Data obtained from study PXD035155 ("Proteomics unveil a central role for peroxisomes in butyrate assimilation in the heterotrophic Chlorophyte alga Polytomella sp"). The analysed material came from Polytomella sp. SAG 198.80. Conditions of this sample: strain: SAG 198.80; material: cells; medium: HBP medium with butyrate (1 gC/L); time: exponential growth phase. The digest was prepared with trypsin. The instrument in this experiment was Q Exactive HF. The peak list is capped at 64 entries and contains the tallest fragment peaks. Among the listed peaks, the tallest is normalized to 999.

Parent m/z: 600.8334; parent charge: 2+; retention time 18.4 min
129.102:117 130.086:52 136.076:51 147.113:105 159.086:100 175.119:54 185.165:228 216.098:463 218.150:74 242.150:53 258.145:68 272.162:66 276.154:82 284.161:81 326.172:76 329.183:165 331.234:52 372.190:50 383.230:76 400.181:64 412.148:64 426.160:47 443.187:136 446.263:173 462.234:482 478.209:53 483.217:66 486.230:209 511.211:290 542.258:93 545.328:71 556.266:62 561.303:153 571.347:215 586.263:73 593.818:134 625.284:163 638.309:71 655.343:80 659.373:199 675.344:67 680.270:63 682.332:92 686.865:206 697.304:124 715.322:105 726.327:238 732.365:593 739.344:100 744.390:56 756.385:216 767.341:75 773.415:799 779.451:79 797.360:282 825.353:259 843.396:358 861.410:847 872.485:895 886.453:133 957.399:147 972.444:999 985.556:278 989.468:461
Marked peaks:
y1 +K 147.113
y2 +A 218.150
y3 +I 331.234
y4 +D 446.263
y5 +V 545.328
y6 +N 659.373
y7 +N 773.415
y8 +V 872.485
b2 +TN 216.098
b3 +I 329.183
y1-H2O 129.102
y1-NH3 130.086
y7-NH3 756.385
internal NNVD 443.187
Proposed peptide: TNIVNNVDIAK - 0.99
Modified residues: none; Elemental formula: C51H89N15O18; Theoretical neutral mass: 1199.6510 Da; Error: +1.0 ppm; Bond coverage: 9 of 10; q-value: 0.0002; From protein: Translation initiation factor IF2/IF5 domain-containing protein (PPAR00522_LOCUS9651, A0A7S0V1M0); Location: 34-44; Neutral mass: 1199.652 Da; Residues whose order the peaks leave open: T1-N2
Apparently also in the isolation window: VLQEGNVWEK (2+, m/z 601.31): y2 276.154, y3 462.234, y4 561.303, y5 675.344, y6 732.365, y7 861.410, y8 989.468